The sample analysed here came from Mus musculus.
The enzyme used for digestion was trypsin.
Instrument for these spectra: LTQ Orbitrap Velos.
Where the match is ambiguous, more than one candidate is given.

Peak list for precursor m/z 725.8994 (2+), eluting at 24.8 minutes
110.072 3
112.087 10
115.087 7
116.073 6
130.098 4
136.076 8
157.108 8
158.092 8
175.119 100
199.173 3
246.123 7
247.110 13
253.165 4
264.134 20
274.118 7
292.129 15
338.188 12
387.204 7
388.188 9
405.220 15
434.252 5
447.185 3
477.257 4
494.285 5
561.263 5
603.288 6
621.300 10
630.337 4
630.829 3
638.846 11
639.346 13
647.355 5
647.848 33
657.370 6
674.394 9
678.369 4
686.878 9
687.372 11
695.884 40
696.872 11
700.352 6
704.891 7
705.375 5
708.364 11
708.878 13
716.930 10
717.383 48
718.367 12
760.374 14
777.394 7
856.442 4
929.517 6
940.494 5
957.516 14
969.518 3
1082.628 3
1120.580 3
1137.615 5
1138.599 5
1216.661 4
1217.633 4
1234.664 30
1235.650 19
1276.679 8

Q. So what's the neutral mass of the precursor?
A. 1449.784 Da, the result of (m/z minus 1.00728) times 2.

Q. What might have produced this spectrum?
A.
1. QYLLRPGEYRR | 0.99

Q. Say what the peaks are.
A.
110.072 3 unassigned
112.087 10 immonium R-NH3
115.087 7 unassigned
116.073 6 unassigned
130.098 4 unassigned
136.076 8 immonium Y
157.108 8 y1-H2O
158.092 8 y1-NH3
175.119 100 y1
199.173 3 unassigned
246.123 7 unassigned
247.110 13 unassigned
253.165 4 unassigned
264.134 20 a2
274.118 7 b2-H2O
292.129 15 b2
338.188 12 unassigned
387.204 7 b3-H2O
388.188 9 b3-NH3
405.220 15 b3
434.252 5 unassigned
447.185 3 internal-PGEY
477.257 4 y3-NH3
494.285 5 y3
561.263 5 unassigned
603.288 6 internal-PGEYR
621.300 10 unassigned
630.337 4 b10-NH3 2+
630.829 3 unassigned
638.846 11 b10 2+
639.346 13 b10 2+ M+1
647.355 5 unassigned
647.848 33 unassigned
657.370 6 b5-NH3
674.394 9 b5
678.369 4 unassigned
686.878 9 unassigned
687.372 11 unassigned
695.884 40 unassigned
696.872 11 unassigned
700.352 6 unassigned
704.891 7 unassigned
705.375 5 unassigned
708.364 11 unassigned
708.878 13 unassigned
716.930 10 unassigned
717.383 48 parent-NH3 2+
718.367 12 unassigned
760.374 14 y6-NH3
777.394 7 y6
856.442 4 unassigned
929.517 6 a8
940.494 5 b8-NH3
957.516 14 b8
969.518 3 unassigned
1082.628 3 unassigned
1120.580 3 b9
1137.615 5 unassigned
1138.599 5 unassigned
1216.661 4 unassigned
1217.633 4 unassigned
1234.664 30 unassigned
1235.650 19 unassigned
1276.679 8 b10

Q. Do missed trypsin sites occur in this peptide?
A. The chain stayed uncut after R10, which makes 1.

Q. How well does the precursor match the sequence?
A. The error is +0.1 ppm relative to the theoretical m/z of 725.8993.